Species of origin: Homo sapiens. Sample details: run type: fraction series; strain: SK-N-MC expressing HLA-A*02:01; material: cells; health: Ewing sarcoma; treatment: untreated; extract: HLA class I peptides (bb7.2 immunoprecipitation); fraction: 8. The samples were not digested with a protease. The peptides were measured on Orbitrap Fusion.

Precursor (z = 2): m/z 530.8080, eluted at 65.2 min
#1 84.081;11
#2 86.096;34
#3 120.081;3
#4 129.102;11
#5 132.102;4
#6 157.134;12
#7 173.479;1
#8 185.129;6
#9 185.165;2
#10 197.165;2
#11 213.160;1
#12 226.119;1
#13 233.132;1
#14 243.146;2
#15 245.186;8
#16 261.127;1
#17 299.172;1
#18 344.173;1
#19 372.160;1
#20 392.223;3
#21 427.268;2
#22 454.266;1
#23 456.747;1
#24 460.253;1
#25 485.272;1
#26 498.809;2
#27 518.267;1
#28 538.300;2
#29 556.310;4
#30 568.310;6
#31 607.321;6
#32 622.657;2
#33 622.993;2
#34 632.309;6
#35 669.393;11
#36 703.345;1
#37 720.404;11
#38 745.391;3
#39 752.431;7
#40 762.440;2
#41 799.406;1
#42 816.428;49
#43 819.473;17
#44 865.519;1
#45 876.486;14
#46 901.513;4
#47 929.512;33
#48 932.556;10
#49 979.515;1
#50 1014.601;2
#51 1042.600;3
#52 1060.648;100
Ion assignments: 132.10 is y1, 245.19 is y2, 392.22 is y3, 762.44 is y6, 876.49 is y7, 185.13 is b2, 299.17 is b3, 427.27 is b4, 556.31 is b5, 669.39 is b6, 816.43 is b7, 929.51 is b8, 538.30 is b5-H2O, 752.43 is b7-CH4SO, 799.41 is b7-NH3, 865.52 is b8-CH4SO, 456.75 is b8-NH3(2+), 157.13 is a2, 901.51 is a8, 498.81 is prec-CH4SO(2+), 233.13 is internal IM(ox)-CO, 243.15 is internal NK, 261.13 is internal IM(ox), 485.27 is internal LNKE, 518.27 is internal KEIM(ox), 84.08 is K-NH3 immonium, 86.10 is L/I immonium
Sequence: ALNKEIM(ox)IL
Conf.: secure
Next best: none found
Chemical formula: C47H85N11O14S | Backbone bonds with an ion: 7 of 8 | Organism: Homo sapiens | Order not shown by the fragments: A1-L2
Probable co-eluting peptide: KLVLFGREV [z=2] - 460.25 is y4, 607.32 is y5, 720.40 is y6, 819.47 is y7, 932.56 is y8